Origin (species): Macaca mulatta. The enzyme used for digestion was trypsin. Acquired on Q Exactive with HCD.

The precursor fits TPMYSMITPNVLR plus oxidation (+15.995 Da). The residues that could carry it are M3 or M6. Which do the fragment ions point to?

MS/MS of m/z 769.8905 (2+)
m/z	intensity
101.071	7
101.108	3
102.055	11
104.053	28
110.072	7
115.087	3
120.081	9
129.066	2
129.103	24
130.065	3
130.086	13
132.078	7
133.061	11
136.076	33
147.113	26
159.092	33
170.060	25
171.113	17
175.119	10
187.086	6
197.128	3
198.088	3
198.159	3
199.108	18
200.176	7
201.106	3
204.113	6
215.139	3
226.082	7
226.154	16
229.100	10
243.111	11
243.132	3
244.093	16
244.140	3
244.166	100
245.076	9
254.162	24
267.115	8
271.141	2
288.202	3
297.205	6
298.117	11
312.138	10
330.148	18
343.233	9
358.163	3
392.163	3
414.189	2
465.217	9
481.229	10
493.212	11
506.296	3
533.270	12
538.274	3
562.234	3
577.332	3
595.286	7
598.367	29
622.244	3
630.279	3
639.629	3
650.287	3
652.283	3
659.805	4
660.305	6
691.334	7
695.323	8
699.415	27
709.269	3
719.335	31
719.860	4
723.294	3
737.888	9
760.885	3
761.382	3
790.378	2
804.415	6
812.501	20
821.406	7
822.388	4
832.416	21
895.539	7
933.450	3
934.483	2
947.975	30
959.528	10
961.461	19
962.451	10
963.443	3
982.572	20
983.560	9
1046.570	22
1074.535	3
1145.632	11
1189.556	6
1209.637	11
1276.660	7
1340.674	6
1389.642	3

The answer is M6, corresponding to TPMYSM[+15.9949]ITPNVLR. The ion evidence from b3 at 330.148, y9 at 1046.570 and y10 at 1209.637 matches a modified M6 and not a modification on M3.

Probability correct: 99%
Matched peaks:
m/z 175.119: y1
m/z 288.202: y2
m/z 598.367: y5
m/z 699.415: y6
m/z 812.501: y7
m/z 959.528: y8
m/z 1046.570: y9
m/z 1209.637: y10
m/z 1340.674: y11
m/z 199.108: b2
m/z 330.148: b3
m/z 493.212: b4
m/z 895.539: y8-CH4SO
m/z 982.572: y9-CH4SO
m/z 1145.632: y10-CH4SO
m/z 312.138: b3-H2O
m/z 562.234: b5-H2O
m/z 709.269: b6-H2O
m/z 171.113: a2
m/z 465.217: a4
m/z 737.888: prec-CH4SO^2
m/z 760.885: prec-H2O^2
m/z 761.382: prec-NH3^2
m/z 392.163: int(PMY)
m/z 104.053: imm(M)
m/z 136.076: imm(Y)